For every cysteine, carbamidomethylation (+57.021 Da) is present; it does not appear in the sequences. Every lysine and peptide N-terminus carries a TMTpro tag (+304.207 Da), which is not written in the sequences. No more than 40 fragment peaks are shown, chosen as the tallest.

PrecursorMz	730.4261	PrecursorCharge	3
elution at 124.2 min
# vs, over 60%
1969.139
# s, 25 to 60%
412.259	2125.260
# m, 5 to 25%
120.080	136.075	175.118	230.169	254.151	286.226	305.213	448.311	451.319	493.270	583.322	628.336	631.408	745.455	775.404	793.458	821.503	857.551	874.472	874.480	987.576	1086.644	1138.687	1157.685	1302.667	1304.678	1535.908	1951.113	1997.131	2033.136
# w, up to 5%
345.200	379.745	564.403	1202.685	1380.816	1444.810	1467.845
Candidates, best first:
#1 ERPVVM[Oxidation]AVLESLTGVLR | 0.90
Modified residues: oxidation on M6; Precursor mass error: -0.4 ppm; Share of listed intensity explained: 19%; Organism: Mus musculus; Residues the ladder does not order: E1-M6, L9-E10, S11-L16
Interpreted peaks: 175.118 is y1; 745.455 is y7; 987.576 is y9; 1086.644 is y10; 1157.685 is y11; 1202.685 is b8; 1444.810 is b10; 1535.908 is y15-CH4SO; 1138.687 is b8-CH4SO; 1380.816 is b10-CH4SO; 1467.845 is b11-CH4SO; 1997.131 is b16-H2O; 305.213 is cleaved tag

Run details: The material is from Mus musculus. The sample: material: chondrocytes; extract: total protein (unenriched); fraction: 11. Proteins were proteolysed with trypsin. Analysis was carried out on Orbitrap Fusion Lumos.